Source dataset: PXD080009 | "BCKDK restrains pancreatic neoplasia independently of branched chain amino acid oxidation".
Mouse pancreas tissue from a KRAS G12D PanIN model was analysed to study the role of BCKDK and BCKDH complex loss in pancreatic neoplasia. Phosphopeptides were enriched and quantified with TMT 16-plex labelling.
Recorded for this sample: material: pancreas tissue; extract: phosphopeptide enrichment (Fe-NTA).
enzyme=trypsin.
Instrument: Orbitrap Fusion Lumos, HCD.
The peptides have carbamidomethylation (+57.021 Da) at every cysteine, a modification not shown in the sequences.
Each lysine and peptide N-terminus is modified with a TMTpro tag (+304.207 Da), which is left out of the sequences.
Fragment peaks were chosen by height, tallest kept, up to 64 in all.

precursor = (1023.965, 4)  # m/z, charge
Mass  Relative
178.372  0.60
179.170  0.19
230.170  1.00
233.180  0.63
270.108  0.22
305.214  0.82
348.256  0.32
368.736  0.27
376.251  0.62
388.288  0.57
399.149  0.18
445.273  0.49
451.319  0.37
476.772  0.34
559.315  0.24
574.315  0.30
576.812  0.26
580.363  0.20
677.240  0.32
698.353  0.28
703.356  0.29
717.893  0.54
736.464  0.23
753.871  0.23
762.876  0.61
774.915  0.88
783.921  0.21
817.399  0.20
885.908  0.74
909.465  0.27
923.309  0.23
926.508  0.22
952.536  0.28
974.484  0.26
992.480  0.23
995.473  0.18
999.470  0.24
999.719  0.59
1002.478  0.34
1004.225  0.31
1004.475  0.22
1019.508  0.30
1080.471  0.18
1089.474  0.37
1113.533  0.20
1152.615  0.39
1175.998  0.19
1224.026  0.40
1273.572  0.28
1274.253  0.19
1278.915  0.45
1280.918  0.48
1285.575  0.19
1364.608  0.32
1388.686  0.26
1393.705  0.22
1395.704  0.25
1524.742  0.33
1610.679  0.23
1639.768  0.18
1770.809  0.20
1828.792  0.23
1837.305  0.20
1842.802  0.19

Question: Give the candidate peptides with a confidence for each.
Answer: AS[+79.9663]EEGGGQKNPGDEYDMDENEAESEREK, confident, 99%

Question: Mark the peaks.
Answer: internal-PGD (270.108), cleaved tag (305.214), a1 (348.256), y3^2 (368.736), b1 (376.251), internal-PGDE (399.149), b2-H3PO4 (445.273), y1 (451.319), y5^2 (476.772), b3-H3PO4 (574.315), y7^2 (576.812), y2 (580.363), internal-PGDEYD (677.240), y9^2 (698.353), b4-H3PO4 (703.356), b9-H3PO4^2 (717.893), y3 (736.464), y10-H2O^2 (753.871), y10^2 (762.876), b10-H3PO4^2 (774.915), b6-H3PO4 (817.399), y12^2 (885.908), b13-H3PO4^2 (909.465), y5 (952.536), p-H3PO4^4 (999.470), p-H3PO4^4 iso1 (999.719), b8-H3PO4 (1002.478), y15-H2O^2 (1080.471), y15^2 (1089.474), y7 (1152.615), y18^2 (1224.026), y9 (1395.704), y10 (1524.742), y11 (1639.768), y12 (1770.809)